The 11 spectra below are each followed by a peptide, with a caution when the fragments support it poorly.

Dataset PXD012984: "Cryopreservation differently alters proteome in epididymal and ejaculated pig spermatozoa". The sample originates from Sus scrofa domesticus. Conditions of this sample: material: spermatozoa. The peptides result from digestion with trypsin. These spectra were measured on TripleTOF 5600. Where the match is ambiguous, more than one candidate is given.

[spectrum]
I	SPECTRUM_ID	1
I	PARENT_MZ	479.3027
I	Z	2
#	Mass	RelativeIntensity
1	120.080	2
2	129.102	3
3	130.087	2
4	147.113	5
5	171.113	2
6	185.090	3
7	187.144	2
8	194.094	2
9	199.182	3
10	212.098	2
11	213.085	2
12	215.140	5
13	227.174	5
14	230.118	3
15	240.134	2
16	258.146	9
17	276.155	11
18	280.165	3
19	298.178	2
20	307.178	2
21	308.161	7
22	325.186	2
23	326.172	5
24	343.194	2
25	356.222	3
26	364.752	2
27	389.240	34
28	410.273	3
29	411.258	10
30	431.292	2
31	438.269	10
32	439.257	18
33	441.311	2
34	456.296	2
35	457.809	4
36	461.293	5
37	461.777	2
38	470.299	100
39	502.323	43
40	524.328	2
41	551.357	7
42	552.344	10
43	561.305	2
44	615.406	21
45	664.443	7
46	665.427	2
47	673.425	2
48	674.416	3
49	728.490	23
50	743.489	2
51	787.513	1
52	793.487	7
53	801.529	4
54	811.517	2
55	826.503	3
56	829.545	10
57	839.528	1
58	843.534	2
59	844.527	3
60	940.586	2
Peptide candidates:
1. QTLLILEK (prob. 0.99)
Modified residues: none
Elemental formula: C44H80N10O13
Theoretical neutral mass: 956.5906 Da
Order not shown by the fragments: none
Identified fragments: y1-H2O at 129.102, y1-NH3 at 130.087, y1 at 147.113, internal TL-CO at 187.144, internal LL-CO at 199.182, b2-NH3 at 213.085, internal TL at 215.140, internal LL at 227.174, y2-H2O at 258.146, y2 at 276.155, b3-H2O at 325.186, b3-NH3 at 326.172, b3 at 343.194, y6^2 at 364.752, y3 at 389.240, b4-H2O at 438.269, b4-NH3 at 439.257, precursor-H2O^2 at 470.299, y4 at 502.323, b5-H2O at 551.357, b5-NH3 at 552.344, y5 at 615.406, b6-H2O at 664.443, b6-NH3 at 665.427, y6 at 728.490, b7-H2O at 793.487, y7 at 829.545

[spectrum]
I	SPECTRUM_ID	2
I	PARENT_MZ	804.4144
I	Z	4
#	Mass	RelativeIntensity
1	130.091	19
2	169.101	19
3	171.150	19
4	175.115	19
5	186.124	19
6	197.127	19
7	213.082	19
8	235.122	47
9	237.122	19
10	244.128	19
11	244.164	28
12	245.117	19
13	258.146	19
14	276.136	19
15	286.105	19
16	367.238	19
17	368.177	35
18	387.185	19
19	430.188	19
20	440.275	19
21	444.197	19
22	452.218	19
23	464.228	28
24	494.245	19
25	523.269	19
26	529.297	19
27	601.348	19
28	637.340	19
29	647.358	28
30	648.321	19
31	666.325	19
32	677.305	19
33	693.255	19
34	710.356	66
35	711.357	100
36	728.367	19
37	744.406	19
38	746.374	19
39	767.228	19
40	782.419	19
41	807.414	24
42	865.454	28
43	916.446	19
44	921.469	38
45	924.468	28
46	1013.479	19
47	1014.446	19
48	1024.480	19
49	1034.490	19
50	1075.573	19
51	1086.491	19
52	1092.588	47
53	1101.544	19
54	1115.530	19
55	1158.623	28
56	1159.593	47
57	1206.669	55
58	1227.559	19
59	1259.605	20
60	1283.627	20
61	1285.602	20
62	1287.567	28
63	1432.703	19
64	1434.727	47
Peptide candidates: not identified

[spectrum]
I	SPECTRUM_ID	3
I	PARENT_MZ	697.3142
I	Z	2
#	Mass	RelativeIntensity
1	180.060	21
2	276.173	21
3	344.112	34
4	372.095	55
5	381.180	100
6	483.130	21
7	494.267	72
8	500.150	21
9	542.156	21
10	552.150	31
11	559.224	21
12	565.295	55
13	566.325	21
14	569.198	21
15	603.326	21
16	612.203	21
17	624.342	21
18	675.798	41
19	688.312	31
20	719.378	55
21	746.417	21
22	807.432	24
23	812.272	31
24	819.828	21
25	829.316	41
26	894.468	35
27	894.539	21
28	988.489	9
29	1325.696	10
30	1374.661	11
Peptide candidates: no reliable match

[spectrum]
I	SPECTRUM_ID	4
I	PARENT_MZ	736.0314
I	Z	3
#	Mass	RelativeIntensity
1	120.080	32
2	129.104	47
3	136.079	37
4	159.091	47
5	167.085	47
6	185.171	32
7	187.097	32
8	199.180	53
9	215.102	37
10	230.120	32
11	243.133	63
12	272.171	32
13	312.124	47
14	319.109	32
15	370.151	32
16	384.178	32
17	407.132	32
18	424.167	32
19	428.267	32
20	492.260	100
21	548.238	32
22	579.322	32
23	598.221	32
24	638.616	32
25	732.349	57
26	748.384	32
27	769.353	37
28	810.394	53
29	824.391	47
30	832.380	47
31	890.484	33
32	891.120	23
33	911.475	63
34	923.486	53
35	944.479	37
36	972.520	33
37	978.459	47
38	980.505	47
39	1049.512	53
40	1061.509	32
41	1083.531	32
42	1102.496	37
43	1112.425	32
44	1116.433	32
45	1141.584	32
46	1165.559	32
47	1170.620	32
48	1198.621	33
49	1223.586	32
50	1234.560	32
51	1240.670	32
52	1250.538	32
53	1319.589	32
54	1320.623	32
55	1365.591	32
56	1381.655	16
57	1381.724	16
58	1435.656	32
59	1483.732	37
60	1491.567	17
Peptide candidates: not identified

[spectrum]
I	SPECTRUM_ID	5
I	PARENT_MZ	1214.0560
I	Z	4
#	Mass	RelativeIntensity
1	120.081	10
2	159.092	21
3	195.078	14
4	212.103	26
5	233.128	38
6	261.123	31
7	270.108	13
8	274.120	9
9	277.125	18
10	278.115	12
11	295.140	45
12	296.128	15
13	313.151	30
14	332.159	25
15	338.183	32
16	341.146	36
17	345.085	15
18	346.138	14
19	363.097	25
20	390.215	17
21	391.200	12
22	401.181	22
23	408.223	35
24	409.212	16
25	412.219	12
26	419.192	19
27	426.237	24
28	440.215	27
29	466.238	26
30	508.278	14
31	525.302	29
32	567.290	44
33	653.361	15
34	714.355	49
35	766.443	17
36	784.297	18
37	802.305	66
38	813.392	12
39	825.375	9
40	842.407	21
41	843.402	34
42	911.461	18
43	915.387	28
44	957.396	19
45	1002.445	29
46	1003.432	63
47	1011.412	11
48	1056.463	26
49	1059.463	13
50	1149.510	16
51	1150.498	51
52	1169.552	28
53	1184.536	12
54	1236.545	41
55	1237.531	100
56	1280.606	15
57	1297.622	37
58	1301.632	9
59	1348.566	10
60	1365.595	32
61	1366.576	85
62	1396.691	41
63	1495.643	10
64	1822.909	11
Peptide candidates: unidentified

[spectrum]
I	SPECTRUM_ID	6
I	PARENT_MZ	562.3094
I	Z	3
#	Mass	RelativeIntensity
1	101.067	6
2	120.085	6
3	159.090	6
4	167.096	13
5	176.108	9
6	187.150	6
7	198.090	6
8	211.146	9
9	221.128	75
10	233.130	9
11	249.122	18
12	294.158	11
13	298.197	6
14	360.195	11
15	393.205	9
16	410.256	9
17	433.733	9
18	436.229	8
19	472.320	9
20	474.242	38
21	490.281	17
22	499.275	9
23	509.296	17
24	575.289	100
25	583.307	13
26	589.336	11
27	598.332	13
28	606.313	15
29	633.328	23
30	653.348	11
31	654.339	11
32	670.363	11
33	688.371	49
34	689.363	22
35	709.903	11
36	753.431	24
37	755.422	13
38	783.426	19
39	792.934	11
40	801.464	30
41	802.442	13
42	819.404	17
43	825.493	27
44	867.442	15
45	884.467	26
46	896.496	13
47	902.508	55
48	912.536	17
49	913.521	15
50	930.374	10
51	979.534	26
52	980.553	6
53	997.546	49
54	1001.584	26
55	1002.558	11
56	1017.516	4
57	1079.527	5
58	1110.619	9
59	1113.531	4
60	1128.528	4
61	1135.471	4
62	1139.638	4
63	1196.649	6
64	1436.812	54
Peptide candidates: no reliable match

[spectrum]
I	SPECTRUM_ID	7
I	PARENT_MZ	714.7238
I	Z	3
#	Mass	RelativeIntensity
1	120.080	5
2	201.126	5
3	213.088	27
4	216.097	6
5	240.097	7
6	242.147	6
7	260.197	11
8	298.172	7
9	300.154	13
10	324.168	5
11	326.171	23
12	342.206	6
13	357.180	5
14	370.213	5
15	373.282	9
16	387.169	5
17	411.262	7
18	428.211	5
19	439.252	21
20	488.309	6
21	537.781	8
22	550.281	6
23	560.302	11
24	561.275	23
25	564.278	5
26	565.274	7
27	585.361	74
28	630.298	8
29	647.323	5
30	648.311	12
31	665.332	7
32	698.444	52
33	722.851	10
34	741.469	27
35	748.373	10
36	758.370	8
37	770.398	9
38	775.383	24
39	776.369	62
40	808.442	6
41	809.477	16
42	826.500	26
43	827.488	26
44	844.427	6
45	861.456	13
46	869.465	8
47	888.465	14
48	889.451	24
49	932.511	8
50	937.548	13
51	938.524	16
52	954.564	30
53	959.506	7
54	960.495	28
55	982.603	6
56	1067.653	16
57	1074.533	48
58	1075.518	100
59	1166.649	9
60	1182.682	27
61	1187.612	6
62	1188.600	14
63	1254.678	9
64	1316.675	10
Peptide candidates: no peptide assigned

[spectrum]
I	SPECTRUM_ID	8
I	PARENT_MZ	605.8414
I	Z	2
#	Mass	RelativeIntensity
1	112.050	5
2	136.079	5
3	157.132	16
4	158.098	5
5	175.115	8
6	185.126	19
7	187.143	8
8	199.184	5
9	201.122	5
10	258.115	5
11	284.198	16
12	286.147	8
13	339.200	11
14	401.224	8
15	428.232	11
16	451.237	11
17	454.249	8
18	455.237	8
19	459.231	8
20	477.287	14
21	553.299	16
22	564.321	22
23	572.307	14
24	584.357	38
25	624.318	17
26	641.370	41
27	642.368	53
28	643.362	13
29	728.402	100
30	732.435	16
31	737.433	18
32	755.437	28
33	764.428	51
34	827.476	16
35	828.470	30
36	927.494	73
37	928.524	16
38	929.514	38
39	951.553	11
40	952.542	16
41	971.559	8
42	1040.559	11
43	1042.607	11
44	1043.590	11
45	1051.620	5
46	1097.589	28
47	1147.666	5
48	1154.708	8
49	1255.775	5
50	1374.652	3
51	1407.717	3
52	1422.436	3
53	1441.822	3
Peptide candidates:
1. LGIYTVLFER (prob. 0.80)
2. something unlisted (prob. 0.20)
Identified fragments: b3 at 284.198, y2-H2O at 286.147, y3 at 451.237, y7-H2O^2 at 455.237, y4 at 564.321, y6 at 764.428, y7 at 927.494, y8 at 1040.559, y9 at 1097.589

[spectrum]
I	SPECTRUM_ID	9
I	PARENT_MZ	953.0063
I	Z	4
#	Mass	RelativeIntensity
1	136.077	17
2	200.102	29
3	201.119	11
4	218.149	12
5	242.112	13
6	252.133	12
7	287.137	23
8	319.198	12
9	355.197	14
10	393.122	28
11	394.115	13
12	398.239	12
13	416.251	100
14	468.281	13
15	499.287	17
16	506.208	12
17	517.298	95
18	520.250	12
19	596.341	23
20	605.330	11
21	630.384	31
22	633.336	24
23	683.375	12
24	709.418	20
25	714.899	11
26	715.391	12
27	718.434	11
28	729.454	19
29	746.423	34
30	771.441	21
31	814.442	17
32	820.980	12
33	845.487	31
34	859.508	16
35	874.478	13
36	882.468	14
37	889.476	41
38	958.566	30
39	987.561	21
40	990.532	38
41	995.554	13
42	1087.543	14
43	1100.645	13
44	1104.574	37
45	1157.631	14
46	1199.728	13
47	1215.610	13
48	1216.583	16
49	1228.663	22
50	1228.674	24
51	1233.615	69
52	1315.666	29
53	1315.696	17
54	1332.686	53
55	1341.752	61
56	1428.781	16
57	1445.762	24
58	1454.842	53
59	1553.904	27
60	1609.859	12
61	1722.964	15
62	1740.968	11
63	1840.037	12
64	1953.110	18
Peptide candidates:
1. AQSPGSLLQLPHVDALLVLC[+57.0215]YSIVENTC[+57.0215]VITPTAK via the M+1 peak (prob. 0.90)
Modified residues: carbamidomethylation on C20 and carbamidomethylation on C28
Elemental formula: C169H279N43O52S2
Theoretical neutral mass: 3806.9951 Da
Order not shown by the fragments: A1-Q2, P4-Q9, P11-L16, C20-S22, A34-K35
Identified fragments: imm(Y) at 136.077, b2 at 200.102, y2 at 218.149, internal SPG at 242.112, b3 at 287.137, y3 at 319.198, internal PGSL at 355.197, y4-H2O at 398.239, y4 at 416.251, internal PGSLL at 468.281, y5-H2O at 499.287, y5 at 517.298, internal PHVDA at 520.250, internal PGSLLQ at 596.341, y6 at 630.384, internal PHVDAL at 633.336, y7 at 729.454, b16^2 at 814.442, b9 at 882.468, y8 at 889.476, y9 at 990.532, b10 at 995.554, y10-NH3 at 1087.543, y10 at 1104.574, y11-H2O at 1215.610, y11-NH3 at 1216.583, y11 at 1233.615, y12-NH3 at 1315.666, y12 at 1332.686, y13 at 1445.762, b16-H2O at 1609.859, b17-H2O at 1722.964, b17 at 1740.968, b18 at 1840.037, b19 at 1953.110

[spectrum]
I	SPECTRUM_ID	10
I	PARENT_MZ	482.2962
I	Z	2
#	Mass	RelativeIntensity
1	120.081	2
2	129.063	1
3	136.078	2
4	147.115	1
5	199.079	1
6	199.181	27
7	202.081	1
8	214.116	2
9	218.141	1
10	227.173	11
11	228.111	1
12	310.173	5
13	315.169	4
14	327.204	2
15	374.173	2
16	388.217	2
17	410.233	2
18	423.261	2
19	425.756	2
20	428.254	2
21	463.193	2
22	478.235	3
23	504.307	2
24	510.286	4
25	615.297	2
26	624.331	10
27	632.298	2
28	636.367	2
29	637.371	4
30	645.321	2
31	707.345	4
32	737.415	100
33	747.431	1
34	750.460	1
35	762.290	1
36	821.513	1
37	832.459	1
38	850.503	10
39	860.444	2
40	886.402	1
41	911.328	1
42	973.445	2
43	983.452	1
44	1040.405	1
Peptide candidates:
1. LIINSLYK (prob. 0.98)
Modified residues: none
Elemental formula: C46H78N10O12
Theoretical neutral mass: 962.5801 Da
Order not shown by the fragments: none
Identified fragments: imm(Y) at 136.078, y1 at 147.115, a2 at 199.181, internal NS at 202.081, b2 at 227.173, y2 at 310.173, y3 at 423.261, y7^2 at 425.756, y4 at 510.286, y5 at 624.331, y6 at 737.415, y7 at 850.503

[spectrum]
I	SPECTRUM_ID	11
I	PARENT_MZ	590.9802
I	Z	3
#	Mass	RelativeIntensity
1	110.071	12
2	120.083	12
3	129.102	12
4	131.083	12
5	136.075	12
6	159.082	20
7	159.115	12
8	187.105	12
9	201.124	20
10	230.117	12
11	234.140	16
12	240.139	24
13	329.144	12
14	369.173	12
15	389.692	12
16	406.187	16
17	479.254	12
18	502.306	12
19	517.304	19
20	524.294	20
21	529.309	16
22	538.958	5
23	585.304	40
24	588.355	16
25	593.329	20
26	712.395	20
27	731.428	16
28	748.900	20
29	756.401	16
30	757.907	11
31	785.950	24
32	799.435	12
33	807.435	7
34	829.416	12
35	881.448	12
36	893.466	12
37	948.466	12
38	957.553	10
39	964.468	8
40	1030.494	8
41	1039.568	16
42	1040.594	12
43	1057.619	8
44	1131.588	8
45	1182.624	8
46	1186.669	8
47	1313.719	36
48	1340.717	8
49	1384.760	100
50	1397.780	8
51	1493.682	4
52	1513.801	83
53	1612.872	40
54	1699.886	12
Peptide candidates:
1. ASVEAQEVALLAERER (prob. 0.55)
2. something unlisted (prob. 0.45)
Identified fragments: a2 at 131.083, b3-H2O at 240.139, internal EAQ at 329.144, b4-H2O at 369.173, precursor-NH3^3 at 585.304, y10^2 at 593.329, y13-NH3^2 at 748.900, y6-NH3 at 756.401, y8 at 957.553, b12 at 1182.624, y11 at 1313.719, y12 at 1384.760, y13 at 1513.801, y14 at 1612.872, y15 at 1699.886